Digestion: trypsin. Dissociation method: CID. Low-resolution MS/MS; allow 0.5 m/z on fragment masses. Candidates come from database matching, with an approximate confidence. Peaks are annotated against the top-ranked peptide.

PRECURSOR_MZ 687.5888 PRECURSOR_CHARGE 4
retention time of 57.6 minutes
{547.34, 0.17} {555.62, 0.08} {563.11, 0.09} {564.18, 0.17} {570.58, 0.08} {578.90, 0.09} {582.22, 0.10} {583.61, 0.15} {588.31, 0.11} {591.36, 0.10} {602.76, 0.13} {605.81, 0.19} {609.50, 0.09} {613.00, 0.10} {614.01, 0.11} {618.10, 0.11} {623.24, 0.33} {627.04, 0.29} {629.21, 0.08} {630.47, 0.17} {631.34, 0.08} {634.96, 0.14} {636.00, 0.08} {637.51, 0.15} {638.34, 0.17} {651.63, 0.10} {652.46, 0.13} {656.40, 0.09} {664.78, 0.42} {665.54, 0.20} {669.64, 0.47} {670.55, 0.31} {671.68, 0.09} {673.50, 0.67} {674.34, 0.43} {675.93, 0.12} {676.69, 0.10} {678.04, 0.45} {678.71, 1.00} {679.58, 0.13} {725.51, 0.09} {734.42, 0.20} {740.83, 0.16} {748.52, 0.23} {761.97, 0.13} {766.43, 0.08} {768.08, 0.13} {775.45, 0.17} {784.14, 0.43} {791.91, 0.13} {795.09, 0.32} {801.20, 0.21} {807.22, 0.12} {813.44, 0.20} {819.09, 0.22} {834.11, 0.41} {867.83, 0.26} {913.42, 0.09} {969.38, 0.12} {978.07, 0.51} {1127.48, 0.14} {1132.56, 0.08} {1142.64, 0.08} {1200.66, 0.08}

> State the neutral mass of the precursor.
Multiplying (m/z − 1.00728) by 4 gives a neutral mass of 2746.326 Da.

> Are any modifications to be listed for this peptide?
Yep: oxidation on M20.

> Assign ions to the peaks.
mz,ion
547.34,y5
784.14,y14²⁺
591.36,b5
807.22,b7
634.96,b12²⁺
748.52,b14²⁺
791.91,b15²⁺
913.42,b17²⁺
978.07,b18²⁺

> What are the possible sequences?
YELGQESSSSLSNLSKDEVM[+15.9949]TVVTK (99%)